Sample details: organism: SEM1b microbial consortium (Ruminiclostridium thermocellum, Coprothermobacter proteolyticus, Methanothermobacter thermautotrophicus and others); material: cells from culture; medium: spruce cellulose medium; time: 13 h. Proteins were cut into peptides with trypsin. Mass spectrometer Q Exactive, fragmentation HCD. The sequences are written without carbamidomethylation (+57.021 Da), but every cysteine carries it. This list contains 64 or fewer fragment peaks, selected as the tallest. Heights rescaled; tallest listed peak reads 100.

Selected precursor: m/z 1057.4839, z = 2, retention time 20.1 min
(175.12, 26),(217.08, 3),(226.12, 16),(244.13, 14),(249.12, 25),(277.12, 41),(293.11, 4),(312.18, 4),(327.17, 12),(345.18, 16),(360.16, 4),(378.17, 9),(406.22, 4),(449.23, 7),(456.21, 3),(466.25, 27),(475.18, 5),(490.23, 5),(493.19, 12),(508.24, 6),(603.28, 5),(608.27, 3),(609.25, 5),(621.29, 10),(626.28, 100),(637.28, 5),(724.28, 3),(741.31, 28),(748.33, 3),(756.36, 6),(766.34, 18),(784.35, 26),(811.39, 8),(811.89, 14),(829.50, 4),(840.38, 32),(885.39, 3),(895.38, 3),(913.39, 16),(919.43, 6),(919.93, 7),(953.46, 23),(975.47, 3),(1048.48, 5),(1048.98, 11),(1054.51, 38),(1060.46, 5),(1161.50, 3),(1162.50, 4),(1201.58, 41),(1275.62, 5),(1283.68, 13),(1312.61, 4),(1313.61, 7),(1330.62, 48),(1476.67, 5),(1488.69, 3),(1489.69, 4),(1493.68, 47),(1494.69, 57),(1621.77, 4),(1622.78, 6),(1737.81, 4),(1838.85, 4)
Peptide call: FETDKYEFTIVDCPGHR, 99%
Molecular formula: C94H136N24O30S
Precursor mass error: -2.0 ppm
Intensity explained: 91%
Bond coverage: 14 of 16
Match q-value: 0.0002
Residues the ladder does not order: F1-E2, P14-G15
Assignments: 626.28 = y(5), 1494.69 = y(12) iso1, 1330.62 = y(11), 1493.68 = y(12), 277.12 = b(2), 1201.58 = y(10), 1054.51 = y(9), 840.38 = y(7), 741.31 = y(6), 466.25 = y(4), 784.35 = b(6), 175.12 = y(1), 249.12 = a(2), 953.46 = y(8), 766.34 = b(6)-H2O, 345.18 = TDK internal, 913.39 = b(7), 811.89 = y(13)++ iso1, 244.13 = DK internal, 493.19 = b(4), 327.17 = TDK-H2O internal, 1048.98 = parent-NH3++, 621.29 = b(5), 378.17 = b(3), 811.39 = y(13)++, 449.23 = y(4)-NH3, 919.93 = y(15)++ iso1, 1313.61 = y(11)-H2O iso1, 756.36 = a(6), 508.24 = TDKY internal, 1622.78 = y(13) iso1, 919.43 = y(15)++, 1060.46 = b(8), 609.25 = y(5)-NH3, 603.28 = b(5)-H2O, 1048.48 = parent-H2O++, 475.18 = b(4)-H2O, 312.18 = y(2), 1312.61 = y(11)-H2O, 360.16 = b(3)-H2O, 1621.77 = y(13), 293.11 = YE internal, 1489.69 = b(12) iso1, 1162.50 = b(9) iso1, 1161.50 = b(9), 724.28 = y(6)-NH3, 1488.69 = b(12), 217.08 = TD internal, 885.39 = a(7), 895.38 = b(7)-H2O